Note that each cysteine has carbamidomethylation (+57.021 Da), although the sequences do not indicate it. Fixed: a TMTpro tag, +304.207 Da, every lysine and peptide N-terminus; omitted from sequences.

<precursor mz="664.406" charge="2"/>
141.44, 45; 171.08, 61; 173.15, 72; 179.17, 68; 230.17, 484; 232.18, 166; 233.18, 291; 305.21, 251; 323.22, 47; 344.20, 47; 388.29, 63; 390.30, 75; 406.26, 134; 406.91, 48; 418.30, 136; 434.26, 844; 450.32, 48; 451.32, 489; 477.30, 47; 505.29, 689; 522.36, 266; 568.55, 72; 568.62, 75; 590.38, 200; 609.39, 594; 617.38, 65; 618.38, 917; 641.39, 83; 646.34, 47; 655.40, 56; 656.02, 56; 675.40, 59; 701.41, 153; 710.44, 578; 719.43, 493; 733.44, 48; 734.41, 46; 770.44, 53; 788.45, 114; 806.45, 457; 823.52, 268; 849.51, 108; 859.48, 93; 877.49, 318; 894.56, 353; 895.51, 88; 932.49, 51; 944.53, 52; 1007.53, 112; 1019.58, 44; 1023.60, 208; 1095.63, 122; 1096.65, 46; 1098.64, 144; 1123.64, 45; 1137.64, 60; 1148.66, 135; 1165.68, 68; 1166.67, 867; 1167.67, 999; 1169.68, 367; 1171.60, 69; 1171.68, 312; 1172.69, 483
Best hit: EALTSAK
Confidence: very strong
Chemical formula: C46[13C]14H104N10[15N]4O18
Monoisotopic mass: 1326.8004 Da
Share of listed intensity explained: 52%
Cleavage: one end was not made by the enzyme
Fragment matches:
| m/z | ion |
|---|---|
| 451.32 | y1+ |
| 522.36 | y2+ |
| 609.39 | y3+ |
| 710.44 | y4+ |
| 823.52 | y5+ |
| 894.56 | y6+ |
| 434.26 | b1+ |
| 505.29 | b2+ |
| 618.38 | b3+ |
| 719.43 | b4+ |
| 806.45 | b5+ |
| 877.49 | b6+ |
| 701.41 | b4-H2O+ |
| 788.45 | b5-H2O+ |
| 859.48 | b6-H2O+ |
| 406.26 | a1+ |
| 477.30 | a2+ |
| 590.38 | a3+ |
| 655.40 | precursor-H2O++ |
| 305.21 | tag ion |

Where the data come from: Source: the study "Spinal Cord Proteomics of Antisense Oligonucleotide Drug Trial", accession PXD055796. Origin (species): Homo sapiens. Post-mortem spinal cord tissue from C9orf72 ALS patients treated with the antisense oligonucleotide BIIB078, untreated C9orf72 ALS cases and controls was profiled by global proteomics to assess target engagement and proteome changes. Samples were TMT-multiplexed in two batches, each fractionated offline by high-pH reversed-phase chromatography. Conditions of this sample: run type: fraction series; material: spinal cord tissue; extract: high-pH reversed-phase peptide fraction; fraction: 86. Digested with trypsin. Mass spectrometer Orbitrap Astral, fragmentation HCD.